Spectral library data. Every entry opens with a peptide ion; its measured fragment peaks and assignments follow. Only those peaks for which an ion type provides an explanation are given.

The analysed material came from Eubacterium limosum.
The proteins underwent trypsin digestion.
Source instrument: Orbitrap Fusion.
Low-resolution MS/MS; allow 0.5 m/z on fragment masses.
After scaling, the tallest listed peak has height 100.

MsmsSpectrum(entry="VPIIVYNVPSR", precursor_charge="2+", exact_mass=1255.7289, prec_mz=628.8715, peaks=[(197.16, 4, "b(2)"), (310.30, 12, "b(3)"), (359.22, 50, "y(3)"), (360.28, 7, "y(3) isotope"), (395.33, 14, "a(4)"), (423.32, 48, "b(4)"), (424.30, 9, "b(4) isotope"), (458.27, 16, "y(4)"), (459.26, 4, "y(4) isotope"), (522.41, 32, "b(5)"), (523.45, 5, "b(5) isotope"), (530.98, 6, "y(9)++"), (572.30, 36, "y(5)"), (573.49, 9, "y(5) isotope"), (579.56, 85, "y(10)++"), (685.53, 9, "b(6)"), (686.55, 5, "b(6) isotope"), (735.39, 100, "y(6)"), (736.37, 24, "y(6) isotope"), (799.57, 10, "b(7)"), (800.61, 6, "b(7) isotope"), (834.50, 99, "y(7)"), (835.49, 39, "y(7) isotope"), (881.64, 6, "b(8)-NH3"), (898.63, 19, "b(8)"), (899.50, 12, "b(8) isotope"), (947.59, 62, "y(8)"), (948.57, 28, "y(8) isotope"), (1060.71, 24, "y(9)"), (1061.66, 15, "y(9) isotope"), (1157.80, 7, "y(10)")])
Conf.: 0.99

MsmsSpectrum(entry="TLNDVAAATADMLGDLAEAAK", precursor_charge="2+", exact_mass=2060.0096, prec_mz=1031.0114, peaks=[(418.35, 26, "y(4)"), (489.26, 17, "y(5)"), (685.47, 14, "b(7)"), (717.61, 31, "y(7)"), (738.42, 15, "b(8)-H2O"), (774.49, 100, "y(8)"), (775.56, 39, "y(8) isotope"), (839.44, 18, "b(9)-H2O"), (857.49, 11, "b(9)"), (887.51, 43, "y(9)"), (888.52, 12, "y(9) isotope"), (910.54, 21, "b(10)-H2O"), (911.51, 22, "b(10)-NH3"), (928.61, 15, "b(10)"), (1018.48, 23, "y(10)"), (1022.23, 59, "prec-H2O++"), (1133.57, 66, "y(11)"), (1134.62, 36, "y(11) isotope"), (1156.58, 16, "b(12)-H2O"), (1174.68, 10, "b(12)"), (1204.70, 58, "y(12)"), (1205.67, 41, "y(12) isotope"), (1269.70, 39, "b(13)-H2O"), (1287.65, 41, "b(13)"), (1305.65, 78, "y(13)"), (1306.63, 68, "y(13) isotope"), (1344.71, 24, "b(14)"), (1345.73, 13, "b(14) isotope"), (1376.81, 65, "y(14)"), (1377.81, 31, "y(14) isotope"), (1447.73, 47, "y(15)"), (1448.86, 27, "y(15) isotope"), (1518.92, 42, "y(16)"), (1519.78, 32, "y(16) isotope"), (1572.77, 11, "b(16)"), (1573.72, 12, "b(16) isotope"), (1625.91, 13, "b(17)-H2O"), (1626.89, 13, "b(17)-H2O isotope"), (1643.81, 19, "b(17)"), (1644.89, 11, "b(17) isotope"), (1844.00, 13, "b(19)"), (1897.86, 11, "b(20)-NH3")])
Conf.: 0.99

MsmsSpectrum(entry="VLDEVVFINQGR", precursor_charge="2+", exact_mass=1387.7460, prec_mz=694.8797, peaks=[(232.29, 11, "y(2)"), (360.34, 12, "y(3)"), (457.19, 17, "b(4)"), (474.32, 70, "y(4)"), (556.43, 32, "b(5)"), (587.34, 44, "y(5)"), (588.39, 16, "y(5) isotope"), (655.37, 66, "b(6)"), (656.34, 21, "b(6) isotope"), (686.17, 65, "prec-H2O++"), (734.43, 81, "y(6)"), (735.56, 21, "y(6) isotope"), (802.54, 32, "b(7)"), (833.53, 100, "y(7)"), (834.56, 17, "y(7) isotope"), (915.55, 55, "b(8)"), (916.59, 20, "b(8) isotope"), (932.64, 12, "y(8)"), (933.70, 8, "y(8) isotope"), (1029.75, 9, "b(9)"), (1157.79, 19, "b(10)"), (1158.74, 14, "b(10) isotope"), (1176.63, 11, "y(10)"), (1214.86, 9, "b(11)")])
Conf.: 0.99